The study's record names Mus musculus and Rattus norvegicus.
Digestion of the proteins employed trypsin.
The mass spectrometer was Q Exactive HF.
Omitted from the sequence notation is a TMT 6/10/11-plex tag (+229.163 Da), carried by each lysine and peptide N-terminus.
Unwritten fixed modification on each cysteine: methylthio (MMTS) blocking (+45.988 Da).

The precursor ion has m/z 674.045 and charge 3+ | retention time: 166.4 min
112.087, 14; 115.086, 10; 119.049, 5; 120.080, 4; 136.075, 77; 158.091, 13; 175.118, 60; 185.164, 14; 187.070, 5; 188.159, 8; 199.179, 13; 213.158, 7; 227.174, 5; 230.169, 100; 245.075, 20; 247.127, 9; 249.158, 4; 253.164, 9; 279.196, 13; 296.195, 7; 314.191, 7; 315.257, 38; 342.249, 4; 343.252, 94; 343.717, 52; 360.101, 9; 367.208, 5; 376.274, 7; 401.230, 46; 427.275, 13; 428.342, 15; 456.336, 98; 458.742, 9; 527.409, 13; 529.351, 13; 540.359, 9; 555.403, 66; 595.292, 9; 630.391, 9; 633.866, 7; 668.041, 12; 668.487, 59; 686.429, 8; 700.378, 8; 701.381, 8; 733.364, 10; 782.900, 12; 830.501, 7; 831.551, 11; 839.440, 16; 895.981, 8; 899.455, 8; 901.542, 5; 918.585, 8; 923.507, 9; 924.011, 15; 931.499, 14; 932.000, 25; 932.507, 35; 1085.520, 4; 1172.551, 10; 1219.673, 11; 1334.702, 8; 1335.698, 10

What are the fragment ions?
{"Imm-R-NH3": 112.087, "Imm-Y": 136.075, "y1-NH3": 158.091, "y1": 175.118, "internal-LV-CO": 185.164, "internal-GE": 187.070, "internal-LL-CO": 199.179, "internal-LV": 213.158, "internal-LL": 227.174, "tag ion": 230.169, "internal-ED": 245.075, "y4++": 279.196, "y2-NH3": 314.191, "a1": 315.257, "b1": 343.252, "y5++": 343.717, "internal-EDD": 360.101, "y6++": 401.230, "y3-NH3": 427.275, "a2": 428.342, "b2": 456.336, "y7++": 458.742, "a3": 527.409, "y4-NH3": 540.359, "b3": 555.403, "y10++": 595.292, "p-H2O+++": 668.041, "b4": 668.487, "y5": 686.429, "y12++": 733.364, "y13++": 782.900, "b5": 831.551, "y14++": 839.440, "y7-NH3": 899.455, "b6": 918.585, "b14++": 923.507, "b14++ iso1": 924.011, "y9-NH3": 1085.520, "y10-NH3": 1172.551, "b9": 1219.673, "b10": 1334.702, "b10 iso1": 1335.698}

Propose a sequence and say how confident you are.
LLVLYSGEDDELLRR
P(correct): 99%
Other contenders: n/a

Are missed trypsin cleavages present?
Yes; the enzyme missed 1, after R14.